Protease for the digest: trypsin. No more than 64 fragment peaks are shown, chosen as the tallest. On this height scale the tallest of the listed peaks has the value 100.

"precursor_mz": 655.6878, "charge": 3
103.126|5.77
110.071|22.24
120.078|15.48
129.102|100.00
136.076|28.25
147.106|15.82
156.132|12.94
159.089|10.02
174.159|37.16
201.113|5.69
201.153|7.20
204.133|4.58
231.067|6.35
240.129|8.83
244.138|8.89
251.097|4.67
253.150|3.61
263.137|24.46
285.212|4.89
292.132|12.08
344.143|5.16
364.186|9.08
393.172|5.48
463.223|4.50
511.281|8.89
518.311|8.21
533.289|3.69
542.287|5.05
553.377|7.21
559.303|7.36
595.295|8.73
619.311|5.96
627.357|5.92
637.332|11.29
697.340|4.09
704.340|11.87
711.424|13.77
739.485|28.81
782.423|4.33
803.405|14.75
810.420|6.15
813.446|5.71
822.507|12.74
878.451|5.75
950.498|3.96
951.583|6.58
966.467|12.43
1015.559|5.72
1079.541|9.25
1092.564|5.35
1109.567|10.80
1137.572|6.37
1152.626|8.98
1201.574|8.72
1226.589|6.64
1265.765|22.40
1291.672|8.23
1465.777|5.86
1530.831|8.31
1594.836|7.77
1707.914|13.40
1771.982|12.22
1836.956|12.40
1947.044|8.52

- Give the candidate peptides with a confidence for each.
  KEIELAEHEM(ox)PGLIAIR (confidence 0.99)

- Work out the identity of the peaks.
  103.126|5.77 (?)
110.071|22.24 (imm. H)
120.078|15.48 (?)
129.102|100.00 (?)
136.076|28.25 (?)
147.106|15.82 (?)
156.132|12.94 (?)
159.089|10.02 (?)
174.159|37.16 (?)
201.113|5.69 (?)
201.153|7.20 (?)
204.133|4.58 (?)
231.067|6.35 (?)
240.129|8.83 (?)
244.138|8.89 (?)
251.097|4.67 (?)
253.150|3.61 (?)
263.137|24.46 (?)
285.212|4.89 (?)
292.132|12.08 (?)
344.143|5.16 (?)
364.186|9.08 (?)
393.172|5.48 (?)
463.223|4.50 (?)
511.281|8.89 (?)
518.311|8.21 (?)
533.289|3.69 (?)
542.287|5.05 (?)
553.377|7.21 (?)
559.303|7.36 (?)
595.295|8.73 (?)
619.311|5.96 (?)
627.357|5.92 (?)
637.332|11.29 (?)
697.340|4.09 (?)
704.340|11.87 (?)
711.424|13.77 (?)
739.485|28.81 (y7)
782.423|4.33 (?)
803.405|14.75 (?)
810.420|6.15 (?)
813.446|5.71 (b7)
822.507|12.74 (?)
878.451|5.75 (?)
950.498|3.96 (b8)
951.583|6.58 (?)
966.467|12.43 (?)
1015.559|5.72 (y9)
1079.541|9.25 (b9)
1092.564|5.35 (?)
1109.567|10.80 (?)
1137.572|6.37 (?)
1152.626|8.98 (y10)
1201.574|8.72 (?)
1226.589|6.64 (b10)
1265.765|22.40 (?)
1291.672|8.23 (?)
1465.777|5.86 (y13)
1530.831|8.31 (y14-CH4SO)
1594.836|7.77 (y14)
1707.914|13.40 (y15)
1771.982|12.22 (?)
1836.956|12.40 (y16)
1947.044|8.52 (?)

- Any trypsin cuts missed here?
  Count: 1. Location: after K1.

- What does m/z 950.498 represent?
  The peak at m/z 950.498 is assigned to b8, which represents the first 8 residues (KEIELAEH), charge 1+.

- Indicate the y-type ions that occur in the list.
  y7, y9, y10, y13, y14, y15 and y16.

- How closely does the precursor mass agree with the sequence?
  That is an error of +0.7 ppm, since the calculated m/z is 655.6873.